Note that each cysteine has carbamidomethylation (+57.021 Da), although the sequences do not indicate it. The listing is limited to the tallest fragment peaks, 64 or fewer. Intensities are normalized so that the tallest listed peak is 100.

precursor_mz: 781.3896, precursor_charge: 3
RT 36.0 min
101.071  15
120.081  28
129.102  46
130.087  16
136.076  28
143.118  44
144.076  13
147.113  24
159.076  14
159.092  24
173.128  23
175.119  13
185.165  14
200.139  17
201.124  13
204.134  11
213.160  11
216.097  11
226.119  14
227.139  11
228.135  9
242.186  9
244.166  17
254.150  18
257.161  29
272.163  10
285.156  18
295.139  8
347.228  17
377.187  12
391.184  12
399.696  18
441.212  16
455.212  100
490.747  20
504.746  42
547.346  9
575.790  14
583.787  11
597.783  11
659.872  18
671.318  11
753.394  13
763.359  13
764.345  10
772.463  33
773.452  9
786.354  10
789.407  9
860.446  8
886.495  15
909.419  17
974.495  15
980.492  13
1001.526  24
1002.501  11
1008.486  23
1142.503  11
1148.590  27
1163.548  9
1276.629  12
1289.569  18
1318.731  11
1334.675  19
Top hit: DSDGRIHQVWFDNPQSISLK (99%)
Formula: C103H156N30O33; Theoretical neutral mass: 2341.1451 Da; Explained intensity: 54%; Cleavages seen: 10 of 19; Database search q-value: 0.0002; Species: Equus caballus; Neutral mass: 2341.147 Da
Marked peaks:
- 455.212: b8²⁺
- 129.102: y1-H2O
- 504.746: b9²⁺
- 772.463: y7
- 120.081: immonium F
- 1148.590: y10
- 159.092: immonium W
- 147.113: y1
- 1001.526: y9
- 1008.486: b9
- 173.128: internal-SI-CO
- 1334.675: y11
- 200.139: internal-QV-CO
- 347.228: y3
- 909.419: b8
- 130.087: y1-NH3
- 101.071: immonium Q
- 886.495: y8
- 226.119: internal-PQ
- 201.124: internal-SI
- 980.492: a9
- 391.184: b7²⁺
- 216.097: internal-QS
- 671.318: b11²⁺
- 597.783: b10²⁺
- 547.346: y5
- 228.135: internal-QV
- 242.186: y2-H2O

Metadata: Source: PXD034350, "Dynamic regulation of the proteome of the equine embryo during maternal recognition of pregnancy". This one is from Equus caballus. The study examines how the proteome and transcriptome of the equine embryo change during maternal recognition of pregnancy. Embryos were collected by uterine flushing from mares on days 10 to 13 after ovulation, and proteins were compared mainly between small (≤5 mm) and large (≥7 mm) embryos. Embryo samples concentrated on 10K Amicon filters, short SDS-PAGE, in-gel reduction, alkylation, LysC and trypsin digestion; nano-LC on a 50 cm C18 EasySpray column coupled to a Q Exactive HF-X, data-dependent acquisition, MaxQuant analysis. Sample conditions: material: embryo (conceptus). Protein digestion was performed with trypsin. How were the ions fragmented? By HCD.